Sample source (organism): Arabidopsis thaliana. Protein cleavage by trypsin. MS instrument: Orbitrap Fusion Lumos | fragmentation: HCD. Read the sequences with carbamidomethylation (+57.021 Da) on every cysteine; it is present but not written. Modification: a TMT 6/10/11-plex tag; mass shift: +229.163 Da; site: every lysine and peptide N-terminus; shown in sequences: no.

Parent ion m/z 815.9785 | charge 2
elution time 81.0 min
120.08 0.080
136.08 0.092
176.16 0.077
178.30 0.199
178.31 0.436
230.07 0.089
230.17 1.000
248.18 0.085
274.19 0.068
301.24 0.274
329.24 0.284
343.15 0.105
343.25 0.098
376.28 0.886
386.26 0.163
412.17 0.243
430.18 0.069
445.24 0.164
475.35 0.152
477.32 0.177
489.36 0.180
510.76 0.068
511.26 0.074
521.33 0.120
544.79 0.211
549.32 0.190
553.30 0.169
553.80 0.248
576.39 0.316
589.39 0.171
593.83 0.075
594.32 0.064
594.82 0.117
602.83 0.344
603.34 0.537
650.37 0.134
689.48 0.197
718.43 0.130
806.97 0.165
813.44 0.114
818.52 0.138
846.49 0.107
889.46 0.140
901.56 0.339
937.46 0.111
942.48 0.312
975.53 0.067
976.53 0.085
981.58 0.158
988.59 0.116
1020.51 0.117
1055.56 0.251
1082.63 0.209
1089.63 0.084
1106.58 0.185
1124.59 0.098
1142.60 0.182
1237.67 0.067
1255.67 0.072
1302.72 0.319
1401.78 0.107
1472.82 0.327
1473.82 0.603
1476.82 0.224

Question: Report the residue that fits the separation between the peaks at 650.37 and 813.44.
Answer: gap=163.07; residue=tyrosine (Y); residue mass=163.06

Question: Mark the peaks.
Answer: 136.08 immonium Y | 230.17 tag ion | 301.24 a1 | 329.24 b1 | 376.28 y1 | 386.26 b2 | 489.36 y2 | 521.33 a3 | 549.32 b3 | 576.39 y3 | 650.37 b4 | 689.48 y4 | 806.97 prec-H2O 2+ | 813.44 b5 | 818.52 y5 | 942.48 b6 | 981.58 y6 | 1055.56 b7 | 1082.63 y7 | 1124.59 b8-H2O | 1142.60 b8 | 1237.67 b9-H2O | 1255.67 b9 | 1302.72 y9

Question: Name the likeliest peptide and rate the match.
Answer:
* VGYTYELSLK | 0.99